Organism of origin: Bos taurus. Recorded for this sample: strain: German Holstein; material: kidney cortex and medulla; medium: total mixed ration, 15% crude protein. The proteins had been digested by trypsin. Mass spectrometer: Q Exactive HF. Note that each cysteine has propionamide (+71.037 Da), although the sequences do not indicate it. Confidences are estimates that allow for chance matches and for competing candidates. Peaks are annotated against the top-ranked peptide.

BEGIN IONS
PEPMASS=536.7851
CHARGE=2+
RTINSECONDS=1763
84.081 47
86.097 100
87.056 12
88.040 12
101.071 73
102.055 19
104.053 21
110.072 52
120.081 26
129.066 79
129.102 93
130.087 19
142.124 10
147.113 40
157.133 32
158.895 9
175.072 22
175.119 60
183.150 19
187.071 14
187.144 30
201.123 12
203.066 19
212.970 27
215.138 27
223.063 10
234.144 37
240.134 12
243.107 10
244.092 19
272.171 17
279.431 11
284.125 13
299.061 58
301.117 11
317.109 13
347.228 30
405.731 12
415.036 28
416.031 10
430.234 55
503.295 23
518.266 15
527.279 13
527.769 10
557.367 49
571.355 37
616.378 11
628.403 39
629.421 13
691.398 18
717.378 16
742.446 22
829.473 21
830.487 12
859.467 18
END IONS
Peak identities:
immonium K-NH3 84.081
immonium L/I 86.097
immonium N 87.056
immonium D 88.040
a2 101.071
b2 129.066
y1-H2O 129.102
y1-NH3 130.087
y1 147.113
y2 234.144
b3 244.092
int DSN 317.109
y3 347.228
y5 557.367
y6 628.403
y7 742.446
y8 829.473
ID: GADSNAPILSK
Confidence: 99%
Alternatives: none
Modifications: none | Molecular formula: C45H77N13O17 | Theoretical neutral mass: 1071.5560 Da | Mass error: -0.4 ppm | Matched intensity: 46% | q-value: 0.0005 | Protein's organism: Bos taurus | Precursor neutral mass: 1071.556 Da | Peptide ends: one end was not made by the enzyme | Order not shown by the fragments: G1-A2, P7-I8